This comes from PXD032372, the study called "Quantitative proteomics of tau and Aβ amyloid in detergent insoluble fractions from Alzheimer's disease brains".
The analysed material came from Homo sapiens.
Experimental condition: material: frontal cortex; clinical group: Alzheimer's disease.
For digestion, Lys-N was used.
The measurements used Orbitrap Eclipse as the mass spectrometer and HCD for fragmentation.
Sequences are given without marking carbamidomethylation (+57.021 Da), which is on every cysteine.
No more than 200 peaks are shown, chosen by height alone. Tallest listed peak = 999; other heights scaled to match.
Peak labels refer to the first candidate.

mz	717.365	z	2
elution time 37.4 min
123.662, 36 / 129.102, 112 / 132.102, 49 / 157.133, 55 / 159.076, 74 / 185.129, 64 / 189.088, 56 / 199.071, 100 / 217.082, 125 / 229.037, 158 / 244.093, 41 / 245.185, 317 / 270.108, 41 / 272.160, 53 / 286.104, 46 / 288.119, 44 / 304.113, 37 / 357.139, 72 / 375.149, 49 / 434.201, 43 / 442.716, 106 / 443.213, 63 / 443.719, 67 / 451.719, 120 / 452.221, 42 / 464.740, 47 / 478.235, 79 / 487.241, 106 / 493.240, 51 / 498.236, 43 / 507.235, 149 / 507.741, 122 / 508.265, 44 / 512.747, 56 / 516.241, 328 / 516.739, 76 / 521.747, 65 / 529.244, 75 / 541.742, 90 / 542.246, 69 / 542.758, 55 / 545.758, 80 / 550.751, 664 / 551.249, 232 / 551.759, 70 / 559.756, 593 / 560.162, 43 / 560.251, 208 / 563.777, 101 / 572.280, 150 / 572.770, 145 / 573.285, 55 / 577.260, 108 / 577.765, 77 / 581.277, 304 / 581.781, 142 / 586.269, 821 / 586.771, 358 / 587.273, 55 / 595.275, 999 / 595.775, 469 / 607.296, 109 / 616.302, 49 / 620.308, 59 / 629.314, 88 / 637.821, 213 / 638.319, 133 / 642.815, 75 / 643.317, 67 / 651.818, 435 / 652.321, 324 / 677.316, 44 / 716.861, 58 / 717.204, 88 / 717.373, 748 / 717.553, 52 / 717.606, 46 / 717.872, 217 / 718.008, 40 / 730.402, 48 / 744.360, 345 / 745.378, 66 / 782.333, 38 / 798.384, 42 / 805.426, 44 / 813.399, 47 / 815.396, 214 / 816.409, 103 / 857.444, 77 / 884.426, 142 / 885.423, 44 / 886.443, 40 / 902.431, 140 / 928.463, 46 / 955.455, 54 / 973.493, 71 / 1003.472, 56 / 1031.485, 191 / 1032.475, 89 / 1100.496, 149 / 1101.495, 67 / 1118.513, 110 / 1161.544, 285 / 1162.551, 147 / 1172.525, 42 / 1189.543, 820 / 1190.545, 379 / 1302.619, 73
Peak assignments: y1 at 132.10, internal AL-CO at 157.13, internal AS at 159.08, internal AL at 185.13, internal DT-CO at 189.09, internal DT-H2O at 199.07, internal DT at 217.08, internal AGD at 244.09, y2 at 245.19, internal DTA-H2O at 270.11, internal SAL at 272.16, internal SES-H2O at 286.10, internal DTA at 288.12, internal SES at 304.11, internal ASES at 375.15, b9-H2O++ at 442.72, b9-H2O++ M+1 at 443.21, b9-H2O++ M+2 at 443.72, b9++ at 451.72, b9++ M+1 at 452.22, b10-H2O++ at 507.24, b10-H2O++ M+1 at 507.74, b10++ at 516.24, b10++ M+1 at 516.74, b11-H2O++ at 550.75, b11-H2O++ M+1 at 551.25, b11++ at 559.76, b12-H2O++ at 586.27, b12-H2O++ M+1 at 586.77, b12-H2O++ M+2 at 587.27, b12++ at 595.28, b12++ M+1 at 595.78, b13-H2O++ at 642.82, b13-H2O++ M+1 at 643.32, b13++ at 651.82, b13++ M+1 at 652.32, b7 at 744.36, b8-NH3 at 798.38, b8 at 815.40, b9-H2O at 884.43, b9-H2O M+1 at 885.42, b9 at 902.43, a10 at 1003.47, b10 at 1031.49, b11-H2O at 1100.50, b11-H2O M+1 at 1101.50, b11 at 1118.51, a12 at 1161.54, a12 M+1 at 1162.55, b12-NH3 at 1172.53, b12 at 1189.54, b12 M+1 at 1190.55, b13 at 1302.62
Candidate sequences:
1) KRDTAGDASESALL - 0.99
Elemental formula: C58H100N18O24; Share of listed intensity explained: 66%; Protein: Sodium/potassium-transporting ATPase subunit alpha-2 (ATP1A2, P50993); Residues: 442-455; Precursor neutral mass: 1432.715 Da; Order not fixed by the main ion series: K1-D7